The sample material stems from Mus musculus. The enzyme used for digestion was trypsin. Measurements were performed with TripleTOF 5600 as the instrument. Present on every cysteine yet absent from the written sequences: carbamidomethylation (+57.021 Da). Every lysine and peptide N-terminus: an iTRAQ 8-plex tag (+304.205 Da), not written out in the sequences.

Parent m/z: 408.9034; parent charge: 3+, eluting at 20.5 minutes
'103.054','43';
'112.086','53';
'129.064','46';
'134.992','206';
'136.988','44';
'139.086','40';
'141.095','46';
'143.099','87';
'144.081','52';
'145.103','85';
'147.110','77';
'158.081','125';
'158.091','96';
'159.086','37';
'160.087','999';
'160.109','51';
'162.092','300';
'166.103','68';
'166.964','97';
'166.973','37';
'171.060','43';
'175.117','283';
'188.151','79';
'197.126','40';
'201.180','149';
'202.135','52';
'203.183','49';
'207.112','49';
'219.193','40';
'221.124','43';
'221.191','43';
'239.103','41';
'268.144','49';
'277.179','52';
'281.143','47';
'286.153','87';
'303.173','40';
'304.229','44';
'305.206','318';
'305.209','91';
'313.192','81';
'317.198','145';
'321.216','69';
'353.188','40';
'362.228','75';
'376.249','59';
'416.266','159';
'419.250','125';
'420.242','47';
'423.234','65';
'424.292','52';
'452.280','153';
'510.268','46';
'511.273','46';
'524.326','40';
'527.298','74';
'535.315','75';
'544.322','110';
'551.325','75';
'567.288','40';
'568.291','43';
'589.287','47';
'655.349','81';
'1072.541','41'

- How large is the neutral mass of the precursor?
  1223.688 Da. Working: subtract the proton mass 1.00728 from the m/z, then multiply by 3.

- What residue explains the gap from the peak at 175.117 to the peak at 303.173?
  The separation is 128.056, consistent with glutamine (Q) at residue mass 128.059.

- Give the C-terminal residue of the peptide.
  Arginine, i.e. R.

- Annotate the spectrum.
  175.117 -> y1; 416.266 -> y3; 452.280 -> b1; 544.322 -> y4; 158.091 -> y1-NH3; 286.153 -> y2-NH3; 655.349 -> y5-NH3; 535.315 -> b2-H2O; 527.298 -> y4-NH3; 112.086 -> imm(R-NH3); 424.292 -> a1; 303.173 -> y2

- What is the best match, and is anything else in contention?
  FTQQLQR, 99%

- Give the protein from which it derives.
  Pseudouridylate synthase RPUSD4, mitochondrial (Rpusd4, Q9CWX4), residues 79 to 85.

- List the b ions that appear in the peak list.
  b1.

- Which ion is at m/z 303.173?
  m/z 303.173 corresponds to y2, i.e. the last 2 residues (QR), charge 1+.